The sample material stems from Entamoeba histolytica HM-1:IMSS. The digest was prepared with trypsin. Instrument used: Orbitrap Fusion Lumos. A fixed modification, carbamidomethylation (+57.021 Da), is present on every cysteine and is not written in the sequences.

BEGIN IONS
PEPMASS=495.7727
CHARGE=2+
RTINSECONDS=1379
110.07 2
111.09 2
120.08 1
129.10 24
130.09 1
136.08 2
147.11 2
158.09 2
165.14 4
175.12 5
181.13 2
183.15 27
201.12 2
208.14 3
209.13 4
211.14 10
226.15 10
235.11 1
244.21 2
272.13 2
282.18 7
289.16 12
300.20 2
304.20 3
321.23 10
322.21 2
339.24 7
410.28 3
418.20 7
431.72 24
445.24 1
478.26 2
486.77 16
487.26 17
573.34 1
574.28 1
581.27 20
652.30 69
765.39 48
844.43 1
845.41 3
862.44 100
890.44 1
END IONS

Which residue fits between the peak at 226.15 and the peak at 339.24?
The distance between the peaks is 113.09, which fits the residue mass of leucine or isoleucine (L/I), 113.08.

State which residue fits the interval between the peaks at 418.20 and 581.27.
The spacing of 163.07 matches tyrosine (Y), whose residue mass is 163.06.

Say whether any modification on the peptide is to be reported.
No, nothing to report.

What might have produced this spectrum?
KPIAYEGGR (high, 99%)

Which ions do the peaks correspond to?
136.08 [imm Y], 158.09 [y1-NH3], 175.12 [y1], 183.15 [int PI-CO], 208.14 [b2-H2O], 209.13 [b2-NH3], 211.14 [int PI], 226.15 [b2], 235.11 [int AY], 272.13 [y3-NH3], 282.18 [int PIA], 289.16 [y3], 321.23 [b3-H2O], 322.21 [b3-NH3], 339.24 [b3], 410.28 [b4], 418.20 [y4], 431.72 [y8^2+], 445.24 [int PIAY], 486.77 [precursor-H2O^2+], 487.26 [precursor-NH3^2+], 573.34 [b5], 574.28 [int PIAYE], 581.27 [y5], 652.30 [y6], 765.39 [y7], 844.43 [y8-H2O], 845.41 [y8-NH3], 862.44 [y8]

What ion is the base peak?
m/z 862.44 is assigned as y8, that is, the last 8 residues (PIAYEGGR), charge 1+.

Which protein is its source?
protein disulfide-isomerase (EHI_071590, C4MB38), residues 249 to 257.

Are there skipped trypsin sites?
Zero missed sites.

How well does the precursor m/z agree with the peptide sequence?
Calc. m/z 495.7720, error +1.4 ppm.